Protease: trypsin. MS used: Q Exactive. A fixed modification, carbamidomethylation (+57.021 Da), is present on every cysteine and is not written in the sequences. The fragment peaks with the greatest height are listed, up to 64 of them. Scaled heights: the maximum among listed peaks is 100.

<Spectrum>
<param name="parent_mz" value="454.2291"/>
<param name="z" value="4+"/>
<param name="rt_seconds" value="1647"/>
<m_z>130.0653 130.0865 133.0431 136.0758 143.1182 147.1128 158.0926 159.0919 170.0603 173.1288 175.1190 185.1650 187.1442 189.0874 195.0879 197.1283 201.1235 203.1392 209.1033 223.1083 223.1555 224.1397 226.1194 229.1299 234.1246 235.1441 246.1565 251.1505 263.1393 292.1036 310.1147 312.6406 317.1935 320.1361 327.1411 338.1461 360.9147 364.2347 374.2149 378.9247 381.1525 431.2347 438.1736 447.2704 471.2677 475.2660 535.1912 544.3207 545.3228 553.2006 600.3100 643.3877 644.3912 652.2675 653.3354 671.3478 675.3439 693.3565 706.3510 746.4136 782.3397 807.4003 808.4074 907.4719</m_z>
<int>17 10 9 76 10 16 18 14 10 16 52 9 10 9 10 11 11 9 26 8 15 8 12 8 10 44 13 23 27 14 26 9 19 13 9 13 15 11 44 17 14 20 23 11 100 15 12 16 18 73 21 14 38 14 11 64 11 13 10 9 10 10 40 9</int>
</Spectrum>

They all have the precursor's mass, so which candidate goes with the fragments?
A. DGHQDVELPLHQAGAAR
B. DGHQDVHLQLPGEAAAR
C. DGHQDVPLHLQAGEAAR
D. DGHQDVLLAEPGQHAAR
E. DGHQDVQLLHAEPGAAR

E, sequence DGHQDVQLLHAEPGAAR.

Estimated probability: 0.99
Identified fragments: y1-NH3 158.09, y1 175.12, internal GH 195.09, internal HA 209.10, internal LH-CO 223.16, internal PGA 226.12, y2-NH3 229.13, y2 246.16, internal LH 251.15, b3-H2O 292.10, b3 310.11, y3 317.19, internal HAE-H2O 320.14, internal HAE 338.15, internal LLH 364.23, y4 374.21, internal HQD 381.15, b4 438.17, y5 471.27, b5-H2O 535.19, b5 553.20, y6 600.31, b6 652.27, y7-H2O 653.34, y7 671.35, y8 808.41